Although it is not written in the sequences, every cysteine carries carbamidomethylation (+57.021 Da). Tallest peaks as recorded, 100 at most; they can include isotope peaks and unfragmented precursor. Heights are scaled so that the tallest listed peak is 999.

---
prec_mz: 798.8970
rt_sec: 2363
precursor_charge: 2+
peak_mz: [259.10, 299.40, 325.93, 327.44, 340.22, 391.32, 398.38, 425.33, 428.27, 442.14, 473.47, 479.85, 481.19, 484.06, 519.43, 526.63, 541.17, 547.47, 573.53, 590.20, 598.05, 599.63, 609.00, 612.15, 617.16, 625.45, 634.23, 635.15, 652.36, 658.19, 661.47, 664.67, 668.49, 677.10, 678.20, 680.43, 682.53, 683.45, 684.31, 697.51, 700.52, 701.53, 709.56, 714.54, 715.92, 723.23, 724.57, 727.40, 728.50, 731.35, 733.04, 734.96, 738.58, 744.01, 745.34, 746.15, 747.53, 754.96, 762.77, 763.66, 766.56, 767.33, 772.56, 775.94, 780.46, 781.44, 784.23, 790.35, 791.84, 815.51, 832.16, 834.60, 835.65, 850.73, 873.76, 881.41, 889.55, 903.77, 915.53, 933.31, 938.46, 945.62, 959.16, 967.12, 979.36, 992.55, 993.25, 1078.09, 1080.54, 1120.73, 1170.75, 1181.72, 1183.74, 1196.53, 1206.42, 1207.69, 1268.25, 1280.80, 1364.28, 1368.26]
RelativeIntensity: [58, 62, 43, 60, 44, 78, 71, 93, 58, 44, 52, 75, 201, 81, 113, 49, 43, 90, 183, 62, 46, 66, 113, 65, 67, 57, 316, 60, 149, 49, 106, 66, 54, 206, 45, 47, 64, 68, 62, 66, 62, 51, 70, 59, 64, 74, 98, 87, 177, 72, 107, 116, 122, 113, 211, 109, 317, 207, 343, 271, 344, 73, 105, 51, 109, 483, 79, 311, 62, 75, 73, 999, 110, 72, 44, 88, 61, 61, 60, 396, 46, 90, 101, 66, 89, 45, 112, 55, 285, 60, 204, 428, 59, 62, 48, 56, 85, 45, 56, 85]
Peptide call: TNTVTFVSLDQTDR
Estimated probability: 99%
Competing matches: -
PTMs: none
Formula: C67H109N19O26
Precursor mass error: +0.2 ppm
Explained intensity: 32%
Bond coverage: 9 of 13
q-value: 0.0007
Measured neutral mass: 1595.779 Da
Residues the ladder does not order: T1-T3, T12-R14
Peak assignments: 299.40 = b3-H2O, 391.32 = y3, 398.38 = b4-H2O, 519.43 = y4, 634.23 = y5, 635.15 = y5 13C, 747.53 = y6, 790.35 = parent-H2O++, 834.60 = y7, 835.65 = y7 13C, 850.73 = b8, 915.53 = y8-H2O, 933.31 = y8, 945.62 = b9-H2O, 1080.54 = y9, 1181.72 = y10, 1280.80 = y11

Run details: The sample under study is from Verticillium longisporum. Sample conditions: strain: Vl43; material: culture supernatant (exoproteome); medium: simulated xylem medium; time: 4 days in test medium after 4 days pre-culture. The protease used was trypsin. Measured on LTQ Orbitrap Velos (CID). Fragments were measured at unit resolution, so match them within 0.5 m/z.